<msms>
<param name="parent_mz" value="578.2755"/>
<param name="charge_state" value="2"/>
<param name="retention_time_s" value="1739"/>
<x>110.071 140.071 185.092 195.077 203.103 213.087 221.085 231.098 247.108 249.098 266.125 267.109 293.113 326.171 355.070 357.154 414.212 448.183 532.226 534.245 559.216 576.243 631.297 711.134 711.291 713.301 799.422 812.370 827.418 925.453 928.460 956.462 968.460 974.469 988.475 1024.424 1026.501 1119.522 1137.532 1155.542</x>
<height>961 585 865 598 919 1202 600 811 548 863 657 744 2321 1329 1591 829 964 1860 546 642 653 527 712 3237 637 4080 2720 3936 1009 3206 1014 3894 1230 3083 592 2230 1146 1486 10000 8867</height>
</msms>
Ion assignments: 448.183 = y3 | 576.243 = y4 | 713.301 = y5 | 357.154 = y5++ | 812.370 = y6 | 925.453 = y7 | 1026.501 = y8 | 231.098 = b2 | 974.469 = b8 | 293.113 = y2-H2O | 559.216 = y4-NH3 | 213.087 = b2-H2O | 326.171 = b3-H2O | 827.418 = b7-H2O | 414.212 = b7-H2O++ | 956.462 = b8-H2O | 203.103 = a2 | 1155.542 = p | 249.098 = int HE-H2O | 266.125 = int HQ | 267.109 = int HE | 532.226 = int HQHE | 110.071 = immonium H
ID: ETIVHQHEY (0.99)
Molecular formula: C51H74N14O17 | Calculated monoisotopic mass: 1154.5356 Da | Mass error: +0.7 ppm | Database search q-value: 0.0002 | Source protein: DNA repair protein complementing XP-A cells (XPA, P23025) | Order not shown by the fragments: H7-E8

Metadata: The specimen is from Homo sapiens. Sample conditions: material: primary tumor tissue (colon); clinical group: colorectal adenocarcinoma; extract: HLA class I peptides (W6/32 immunoprecipitation). The peptides were not produced by a protease digestion step. Instrument for these spectra: Orbitrap Ascend.